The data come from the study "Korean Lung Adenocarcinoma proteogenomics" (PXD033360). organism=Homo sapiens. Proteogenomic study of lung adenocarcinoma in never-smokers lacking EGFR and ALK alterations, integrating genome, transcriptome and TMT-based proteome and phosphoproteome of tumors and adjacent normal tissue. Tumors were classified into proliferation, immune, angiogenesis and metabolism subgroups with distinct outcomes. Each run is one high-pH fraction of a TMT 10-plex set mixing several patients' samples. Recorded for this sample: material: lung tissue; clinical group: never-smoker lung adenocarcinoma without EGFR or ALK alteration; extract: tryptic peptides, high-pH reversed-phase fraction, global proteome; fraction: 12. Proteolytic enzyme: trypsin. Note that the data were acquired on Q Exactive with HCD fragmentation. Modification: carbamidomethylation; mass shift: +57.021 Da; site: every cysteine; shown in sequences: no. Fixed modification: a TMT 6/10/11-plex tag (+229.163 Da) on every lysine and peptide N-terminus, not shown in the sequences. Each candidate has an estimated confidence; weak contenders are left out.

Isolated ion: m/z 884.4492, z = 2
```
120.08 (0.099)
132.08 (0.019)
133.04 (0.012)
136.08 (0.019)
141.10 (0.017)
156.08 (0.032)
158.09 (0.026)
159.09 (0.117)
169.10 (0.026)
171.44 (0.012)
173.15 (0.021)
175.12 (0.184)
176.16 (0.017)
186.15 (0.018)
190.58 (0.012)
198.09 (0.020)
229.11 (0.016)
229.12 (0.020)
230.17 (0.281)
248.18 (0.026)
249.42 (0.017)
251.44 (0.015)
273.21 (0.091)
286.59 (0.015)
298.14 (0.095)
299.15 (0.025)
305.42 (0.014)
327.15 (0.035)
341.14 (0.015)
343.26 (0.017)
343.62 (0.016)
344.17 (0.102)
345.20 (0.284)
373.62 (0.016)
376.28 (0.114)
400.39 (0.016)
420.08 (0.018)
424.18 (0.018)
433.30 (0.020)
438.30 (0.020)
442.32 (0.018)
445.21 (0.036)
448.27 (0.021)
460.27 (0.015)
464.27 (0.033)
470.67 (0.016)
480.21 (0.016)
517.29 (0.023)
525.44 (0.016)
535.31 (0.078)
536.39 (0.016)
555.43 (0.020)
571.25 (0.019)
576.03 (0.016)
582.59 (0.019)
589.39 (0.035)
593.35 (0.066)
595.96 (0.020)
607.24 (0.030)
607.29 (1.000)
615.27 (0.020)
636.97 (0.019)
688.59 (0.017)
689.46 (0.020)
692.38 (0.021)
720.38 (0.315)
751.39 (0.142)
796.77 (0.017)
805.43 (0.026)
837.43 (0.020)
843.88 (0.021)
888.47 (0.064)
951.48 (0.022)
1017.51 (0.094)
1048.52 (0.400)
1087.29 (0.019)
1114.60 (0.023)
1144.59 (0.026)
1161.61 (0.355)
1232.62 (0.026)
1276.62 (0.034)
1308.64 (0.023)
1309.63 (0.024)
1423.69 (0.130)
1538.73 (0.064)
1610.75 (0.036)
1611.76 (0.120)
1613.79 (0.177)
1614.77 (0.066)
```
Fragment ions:
ion	m/z
imm(F)	120.08
internal-PA-CO	141.10
y1-NH3	158.09
imm(W)	159.09
internal-PA	169.10
y1	175.12
internal-DI	229.12
cleaved tag	230.17
internal-PAE	298.14
y2-NH3	344.17
b1	345.20
internal-PAEF	445.21
y3	460.27
a2	464.27
y4	517.29
b3	607.29
b4	720.38
y6	751.39
b6	888.47
y8	951.48
b7	1017.51
y9	1048.52
y10	1161.61
y11	1276.62
b10	1308.64
y12	1423.69
Interpretation: DFDIPAEFSGVWR
Estimated probability: 99%
Modifications: only the fixed ones; Mass error: +0.4 ppm; Intensity explained: 68%; Backbone bonds with an ion: 10 of 12; Protein match: Chloride intracellular channel protein 2 (CLIC2, O15247); Position in protein: 202-214; Species: Homo sapiens; Residues whose order the peaks leave open: F8-S9, V11-W12